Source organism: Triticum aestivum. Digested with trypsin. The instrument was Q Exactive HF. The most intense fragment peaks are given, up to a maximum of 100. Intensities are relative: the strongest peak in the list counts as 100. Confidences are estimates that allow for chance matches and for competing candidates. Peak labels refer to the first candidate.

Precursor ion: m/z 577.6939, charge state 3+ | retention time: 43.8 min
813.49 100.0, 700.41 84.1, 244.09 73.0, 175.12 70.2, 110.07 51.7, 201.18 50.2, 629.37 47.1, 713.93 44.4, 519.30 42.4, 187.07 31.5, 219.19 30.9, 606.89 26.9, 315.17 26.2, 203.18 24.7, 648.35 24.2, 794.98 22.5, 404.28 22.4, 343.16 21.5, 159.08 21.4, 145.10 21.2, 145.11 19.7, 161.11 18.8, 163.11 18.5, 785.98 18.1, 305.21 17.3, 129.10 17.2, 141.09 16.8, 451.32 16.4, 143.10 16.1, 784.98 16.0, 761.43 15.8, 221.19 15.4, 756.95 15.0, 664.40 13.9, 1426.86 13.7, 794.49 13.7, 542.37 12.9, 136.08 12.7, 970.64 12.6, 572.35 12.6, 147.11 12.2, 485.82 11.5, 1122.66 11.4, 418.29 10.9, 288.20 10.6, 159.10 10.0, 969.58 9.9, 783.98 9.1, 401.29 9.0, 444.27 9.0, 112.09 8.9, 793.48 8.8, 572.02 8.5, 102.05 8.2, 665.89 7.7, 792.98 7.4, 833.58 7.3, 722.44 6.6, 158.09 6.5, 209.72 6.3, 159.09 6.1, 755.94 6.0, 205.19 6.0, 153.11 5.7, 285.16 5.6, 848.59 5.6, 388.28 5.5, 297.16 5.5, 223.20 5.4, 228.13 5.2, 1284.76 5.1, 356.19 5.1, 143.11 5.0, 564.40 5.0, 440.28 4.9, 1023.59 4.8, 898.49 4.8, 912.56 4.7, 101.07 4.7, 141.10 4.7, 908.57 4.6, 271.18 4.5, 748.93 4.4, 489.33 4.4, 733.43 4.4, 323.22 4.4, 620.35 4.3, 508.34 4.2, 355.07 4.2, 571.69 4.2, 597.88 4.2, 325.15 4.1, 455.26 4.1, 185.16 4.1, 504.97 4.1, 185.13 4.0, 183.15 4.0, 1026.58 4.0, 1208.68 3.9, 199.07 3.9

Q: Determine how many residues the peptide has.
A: 9 residues long.

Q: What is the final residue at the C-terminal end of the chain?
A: R, arginine.

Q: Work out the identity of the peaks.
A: {"175.12": "y1", "110.07": "H immonium", "519.30": "b2", "606.89": "y7²⁺", "648.35": "b3", "404.28": "b1", "305.21": "tag ion", "761.43": "b4", "664.40": "y8²⁺", "542.37": "y6²⁺", "970.64": "y5", "572.35": "parent-NH3³⁺ 13C", "485.82": "y5²⁺", "288.20": "y2", "401.29": "y3", "112.09": "R-NH3 immonium", "572.02": "parent-NH3³⁺", "102.05": "E immonium", "665.89": "b6²⁺", "833.58": "y4", "722.44": "b7²⁺", "158.09": "y1-NH3", "898.49": "b5", "271.18": "y2-NH3", "733.43": "a4", "620.35": "a3", "571.69": "parent-H2O³⁺", "597.88": "y7-H2O²⁺"}

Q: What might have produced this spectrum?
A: {"[iTRAQ8plex]-VDEIHK[iTRAQ8plex]ILR": 0.99}